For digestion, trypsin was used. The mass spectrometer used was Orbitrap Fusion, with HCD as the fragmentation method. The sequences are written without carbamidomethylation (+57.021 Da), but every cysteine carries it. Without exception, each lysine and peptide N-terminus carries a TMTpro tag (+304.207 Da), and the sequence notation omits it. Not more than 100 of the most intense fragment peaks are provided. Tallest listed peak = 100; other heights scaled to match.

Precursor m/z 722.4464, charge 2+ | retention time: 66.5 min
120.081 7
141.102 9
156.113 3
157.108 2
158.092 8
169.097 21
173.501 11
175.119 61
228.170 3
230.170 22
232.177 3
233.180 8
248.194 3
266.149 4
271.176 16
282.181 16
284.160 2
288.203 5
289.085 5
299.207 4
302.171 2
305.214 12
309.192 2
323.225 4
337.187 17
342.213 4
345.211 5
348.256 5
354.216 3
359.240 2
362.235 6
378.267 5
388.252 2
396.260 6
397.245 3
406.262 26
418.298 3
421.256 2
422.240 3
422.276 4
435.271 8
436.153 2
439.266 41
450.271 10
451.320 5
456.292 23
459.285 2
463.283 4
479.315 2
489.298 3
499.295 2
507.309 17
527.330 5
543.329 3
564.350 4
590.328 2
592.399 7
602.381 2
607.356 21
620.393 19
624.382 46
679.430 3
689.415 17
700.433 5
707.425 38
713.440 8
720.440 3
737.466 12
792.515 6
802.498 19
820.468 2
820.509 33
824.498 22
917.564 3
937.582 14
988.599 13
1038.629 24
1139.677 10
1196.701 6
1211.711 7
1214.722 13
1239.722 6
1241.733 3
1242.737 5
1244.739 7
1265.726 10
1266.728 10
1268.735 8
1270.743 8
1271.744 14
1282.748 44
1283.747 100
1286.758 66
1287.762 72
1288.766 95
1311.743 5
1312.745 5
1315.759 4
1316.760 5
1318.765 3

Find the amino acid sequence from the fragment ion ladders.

The 2+ precursor at m/z 722.4464 corresponds to a neutral mass of 1442.878 Da.

y series, C-terminal end first, starting from the mass of water plus a proton (19.018):
y1 175.119: +156.101 = R
y2 288.203: +113.084 = L/I
y3 359.240: +71.037 = A
y4 456.292: +97.052 = P
y5 527.330: +71.038 = A
y6 624.382: +97.052 = P
y7 737.466: +113.084 = L/I
y8 824.498: +87.032 = S
y9 937.582: +113.084 = L/I
y10 1038.629: +101.047 = T
Whole peptide (MH+) minus the last y ion: 405.26 = T with the terminal +304.21

From a start of one proton (1.007), the b ions read from the N-terminal end:
b1 406.262: +405.255 = T with the terminal +304.21
b2 507.309: +101.047 = T
b3 620.393: +113.084 = L/I
b4 707.425: +87.032 = S
b5 820.509: +113.084 = L/I
b6 917.564: +97.055 = P
b7 988.599: +71.035 = A

Peptide match TTLSLPAPAIR; calc. mass 1442.878 Da. Note that the steps do not separate L from I.

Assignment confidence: very high, 99%
Labelled peaks: 175.12 = y1 +R | 288.20 = y2 +I | 359.24 = y3 +A | 456.29 = y4 +P | 527.33 = y5 +A | 624.38 = y6 +P | 737.47 = y7 +L | 824.50 = y8 +S | 937.58 = y9 +L | 1038.63 = y10 +T | 406.26 = b1 +T | 507.31 = b2 +T | 620.39 = b3 +L | 707.43 = b4 +S | 820.51 = b5 +L | 917.56 = b6 +P | 988.60 = b7 +A | 157.11 = y1-H2O | 158.09 = y1-NH3 | 271.18 = y2-NH3 | 342.21 = y3-NH3 | 439.27 = y4-NH3 | 607.36 = y6-NH3 | 720.44 = y7-NH3 | 489.30 = b2-H2O | 602.38 = b3-H2O | 689.42 = b4-H2O | 802.50 = b5-H2O | 378.27 = a1 | 479.32 = a2 | 592.40 = a3 | 679.43 = a4 | 792.52 = a5 | 713.44 = p-H2O²⁺ | 141.10 = int PA-CO | 169.10 = int PA | 266.15 = int PAP | 282.18 = int LPA | 284.16 = int TLS-H2O | 302.17 = int TLS | 337.19 = int PAPA | 450.27 = int PAPAI | 305.21 = intact tag